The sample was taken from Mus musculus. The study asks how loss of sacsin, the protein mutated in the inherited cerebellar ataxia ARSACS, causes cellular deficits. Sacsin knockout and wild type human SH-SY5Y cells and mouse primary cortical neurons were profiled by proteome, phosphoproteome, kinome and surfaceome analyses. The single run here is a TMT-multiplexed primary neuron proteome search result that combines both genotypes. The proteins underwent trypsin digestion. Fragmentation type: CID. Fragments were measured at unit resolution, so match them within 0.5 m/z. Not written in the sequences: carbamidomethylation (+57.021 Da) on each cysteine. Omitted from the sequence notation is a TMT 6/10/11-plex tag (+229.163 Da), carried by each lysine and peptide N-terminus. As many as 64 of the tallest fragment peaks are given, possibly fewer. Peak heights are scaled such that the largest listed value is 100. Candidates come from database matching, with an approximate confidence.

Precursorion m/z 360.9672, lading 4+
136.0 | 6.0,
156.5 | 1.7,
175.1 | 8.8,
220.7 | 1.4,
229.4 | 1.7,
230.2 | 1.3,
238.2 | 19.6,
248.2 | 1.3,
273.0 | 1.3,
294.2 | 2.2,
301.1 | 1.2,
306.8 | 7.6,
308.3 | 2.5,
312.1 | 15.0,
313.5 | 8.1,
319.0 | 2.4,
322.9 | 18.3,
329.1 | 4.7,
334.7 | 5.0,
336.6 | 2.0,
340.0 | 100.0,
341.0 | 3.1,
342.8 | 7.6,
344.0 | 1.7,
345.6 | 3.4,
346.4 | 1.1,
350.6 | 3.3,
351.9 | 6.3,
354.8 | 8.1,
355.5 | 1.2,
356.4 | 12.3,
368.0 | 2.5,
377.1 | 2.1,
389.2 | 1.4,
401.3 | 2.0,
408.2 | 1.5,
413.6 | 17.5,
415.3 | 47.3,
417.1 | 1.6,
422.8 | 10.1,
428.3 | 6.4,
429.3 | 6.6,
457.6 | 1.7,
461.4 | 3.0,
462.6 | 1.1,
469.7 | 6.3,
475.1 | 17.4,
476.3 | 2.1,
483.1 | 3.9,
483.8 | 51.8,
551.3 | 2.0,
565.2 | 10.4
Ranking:
#1 KLEHYHR [firm, 99%]
Modifications: only the fixed ones | Calculated mass: 1439.8403 Da | Precursor error: -0.4 ppm | Bond coverage: 4 of 6 | Protein's organism: Mus musculus | Residues whose order the peaks leave open: K1-E3
Fragment annotation:
136.0 | 6.0 "immonium Y",
156.5 | 1.7 "none",
175.1 | 8.8 "y1",
220.7 | 1.4 "none",
229.4 | 1.7 "none",
230.2 | 1.3 "none",
238.2 | 19.6 "y3^2",
248.2 | 1.3 "none",
273.0 | 1.3 "none",
294.2 | 2.2 "none",
301.1 | 1.2 "none",
306.8 | 7.6 "y4^2",
308.3 | 2.5 "none",
312.1 | 15.0 "y2",
313.5 | 8.1 "none",
319.0 | 2.4 "none",
322.9 | 18.3 "b4^3",
329.1 | 4.7 "none",
334.7 | 5.0 "none",
336.6 | 2.0 "none",
340.0 | 100.0 "none",
341.0 | 3.1 "none",
342.8 | 7.6 "none",
344.0 | 1.7 "none",
345.6 | 3.4 "none",
346.4 | 1.1 "none",
350.6 | 3.3 "none",
351.9 | 6.3 "none",
354.8 | 8.1 "none",
355.5 | 1.2 "none",
356.4 | 12.3 "precursor-18^4",
368.0 | 2.5 "none",
377.1 | 2.1 "none",
389.2 | 1.4 "none",
401.3 | 2.0 "none",
408.2 | 1.5 "none",
413.6 | 17.5 "none",
415.3 | 47.3 "b3^2",
417.1 | 1.6 "none",
422.8 | 10.1 "none",
428.3 | 6.4 "none",
429.3 | 6.6 "none",
457.6 | 1.7 "none",
461.4 | 3.0 "none",
462.6 | 1.1 "none",
469.7 | 6.3 "none",
475.1 | 17.4 "y3",
476.3 | 2.1 "y3 iso1",
483.1 | 3.9 "none",
483.8 | 51.8 "b4^2",
551.3 | 2.0 "none",
565.2 | 10.4 "b5^2"